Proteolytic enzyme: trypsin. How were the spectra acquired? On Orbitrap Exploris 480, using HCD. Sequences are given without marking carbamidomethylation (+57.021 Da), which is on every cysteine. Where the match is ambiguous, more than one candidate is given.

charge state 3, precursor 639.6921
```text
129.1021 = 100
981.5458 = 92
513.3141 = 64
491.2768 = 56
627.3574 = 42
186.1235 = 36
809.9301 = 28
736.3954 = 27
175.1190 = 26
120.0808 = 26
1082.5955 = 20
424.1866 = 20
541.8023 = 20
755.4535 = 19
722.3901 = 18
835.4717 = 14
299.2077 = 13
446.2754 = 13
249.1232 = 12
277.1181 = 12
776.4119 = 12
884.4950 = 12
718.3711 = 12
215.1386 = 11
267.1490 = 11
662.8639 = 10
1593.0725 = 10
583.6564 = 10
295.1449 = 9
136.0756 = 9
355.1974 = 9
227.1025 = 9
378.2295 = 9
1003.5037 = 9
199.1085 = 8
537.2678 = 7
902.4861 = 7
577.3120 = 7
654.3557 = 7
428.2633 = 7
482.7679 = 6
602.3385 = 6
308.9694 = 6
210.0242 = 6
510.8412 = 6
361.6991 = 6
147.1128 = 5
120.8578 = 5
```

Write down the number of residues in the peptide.
Peptide length = 16 residues.

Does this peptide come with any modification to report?
No, none to report.

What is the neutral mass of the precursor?
The neutral mass is 1916.054 Da, from (m/z − 1.00728) × 3.

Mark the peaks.
175.1190 → y1
513.3141 → y4
627.3574 → y5
755.4535 → y6
378.2295 → y6 2+
884.4950 → y7
981.5458 → y8
491.2768 → y8 2+
1082.5955 → y9
541.8023 → y9 2+
662.8639 → y11 2+
736.3954 → y12 2+
809.9301 → y13 2+
902.4861 → y15 2+
299.2077 → b3
446.2754 → b4
722.3901 → b6
361.6991 → b6 2+
835.4717 → b7
482.7679 → y8-NH3 2+
654.3557 → y11-NH3 2+
428.2633 → b4-H2O
186.1235 → internal-GK
199.1085 → internal-TP
215.1386 → internal-IT
227.1025 → internal-PE
249.1232 → internal-FE-CO
267.1490 → internal-FF-CO
277.1181 → internal-FE
295.1449 → internal-FF
355.1974 → internal-PEK
424.1866 → internal-FFE
537.2678 → internal-FFEI
120.0808 → F immonium

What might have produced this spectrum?
LGKFFEITPEKNPQLR
Estimated confidence: very strong, 99%

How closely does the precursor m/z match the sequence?
Since the calculated m/z is 639.6913, the error works out to +1.3 ppm.

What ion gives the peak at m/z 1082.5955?
The peak at m/z 1082.5955 is assigned to y9, which represents the last 9 residues (TPEKNPQLR), charge 1+.

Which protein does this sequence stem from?
Beta-conglycinin alpha subunit 1 (CG-3, P0DO16, Glycine max), residues 419 to 434 (shared; other genes: 6).